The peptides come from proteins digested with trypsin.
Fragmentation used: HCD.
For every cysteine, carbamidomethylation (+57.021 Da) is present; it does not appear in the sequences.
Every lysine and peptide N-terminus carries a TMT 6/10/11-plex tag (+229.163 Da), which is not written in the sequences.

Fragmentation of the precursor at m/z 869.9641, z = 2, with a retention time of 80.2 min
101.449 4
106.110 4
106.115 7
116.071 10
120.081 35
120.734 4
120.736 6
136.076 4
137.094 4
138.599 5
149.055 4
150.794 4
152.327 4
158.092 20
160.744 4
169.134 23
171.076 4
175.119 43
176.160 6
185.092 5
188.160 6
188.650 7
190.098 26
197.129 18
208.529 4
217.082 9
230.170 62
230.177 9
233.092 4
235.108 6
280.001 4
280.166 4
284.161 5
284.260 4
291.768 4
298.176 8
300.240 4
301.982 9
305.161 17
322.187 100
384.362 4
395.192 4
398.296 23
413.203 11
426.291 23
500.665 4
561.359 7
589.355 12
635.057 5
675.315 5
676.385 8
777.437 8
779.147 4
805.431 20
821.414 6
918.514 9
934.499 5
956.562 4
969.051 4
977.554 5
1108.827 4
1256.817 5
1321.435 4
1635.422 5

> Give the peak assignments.
y2+ 322.187 | whole tag 230.170 | y1+ 175.119 | imm F 120.081 | b2+ 426.291 | int PV-CO 169.134 | a2+ 398.296 | b5+ 805.431 | y1-NH3+ 158.092 | int PV 197.129 | y2-NH3+ 305.161 | b3+ 589.355 | int PVTD 413.203 | int SE 217.082 | b6+ 918.514 | b4+ 676.385 | int LSP 298.176 | a5+ 777.437 | a3+ 561.359 | y7+ 821.414 | int SP 185.092 | y8+ 934.499 | int SPV 284.161 | int LSP-H2O 280.166 | imm Y 136.076

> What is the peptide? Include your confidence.
PVYSELSPVTDFR (0.99)

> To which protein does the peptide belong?
Splicing factor U2af 38 kDa subunit (U2af38, Q94535), residues 141 to 153.

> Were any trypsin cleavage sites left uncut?
None.

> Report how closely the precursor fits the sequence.
The theoretical m/z is 869.9643, which gives an error of -0.2 ppm.